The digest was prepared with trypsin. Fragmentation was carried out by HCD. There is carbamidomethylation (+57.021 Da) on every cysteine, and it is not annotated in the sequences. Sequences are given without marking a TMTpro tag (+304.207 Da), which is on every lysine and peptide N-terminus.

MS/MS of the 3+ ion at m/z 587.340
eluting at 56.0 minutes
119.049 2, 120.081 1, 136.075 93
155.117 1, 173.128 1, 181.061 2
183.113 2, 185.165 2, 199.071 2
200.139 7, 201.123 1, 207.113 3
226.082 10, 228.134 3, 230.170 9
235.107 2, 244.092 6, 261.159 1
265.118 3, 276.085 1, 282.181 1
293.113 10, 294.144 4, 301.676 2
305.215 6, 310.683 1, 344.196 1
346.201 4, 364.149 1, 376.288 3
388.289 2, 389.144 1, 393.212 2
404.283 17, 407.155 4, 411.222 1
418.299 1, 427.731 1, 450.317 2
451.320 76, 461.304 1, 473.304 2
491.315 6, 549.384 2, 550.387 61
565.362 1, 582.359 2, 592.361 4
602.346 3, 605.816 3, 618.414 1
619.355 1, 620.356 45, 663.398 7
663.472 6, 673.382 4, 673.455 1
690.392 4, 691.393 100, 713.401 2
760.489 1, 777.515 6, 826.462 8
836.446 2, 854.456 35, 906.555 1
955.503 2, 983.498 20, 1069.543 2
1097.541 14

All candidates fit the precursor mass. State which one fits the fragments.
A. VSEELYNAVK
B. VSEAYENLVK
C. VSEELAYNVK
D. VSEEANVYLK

Which one? B, VSEAYENLVK. For the b and y ions, the match counts are 5 for A, 12 for B, 5 for C and 4 for D.

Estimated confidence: 99%
Explained peaks: 691.393 (b4), 136.075 (immonium Y), 451.320 (y1), 550.387 (y2), 620.356 (b3), 854.456 (b5), 983.498 (b6), 404.283 (b1), 1097.541 (b7), 293.113 (int(YE)), 226.082 (int(EN-H2O)), 826.462 (a5), 663.398 (a4), 200.139 (int(NL-CO)), 491.315 (b2), 305.215 (whole tag), 663.472 (y3), 244.092 (int(EN)), 777.515 (y4), 673.382 (b4-H2O), 592.361 (a3), 407.155 (int(YEN)), 602.346 (b3-H2O), 376.288 (a1), 265.118 (int(YE-CO)), 228.134 (int(NL)), 207.113 (int(AY-CO)), 836.446 (b5-H2O), 955.503 (a6), 1069.543 (a7), 235.107 (int(AY)), 473.304 (b2-H2O), 760.489 (y4-NH3), 906.555 (y5), 364.149 (int(EAY)), 389.144 (int(YEN-H2O))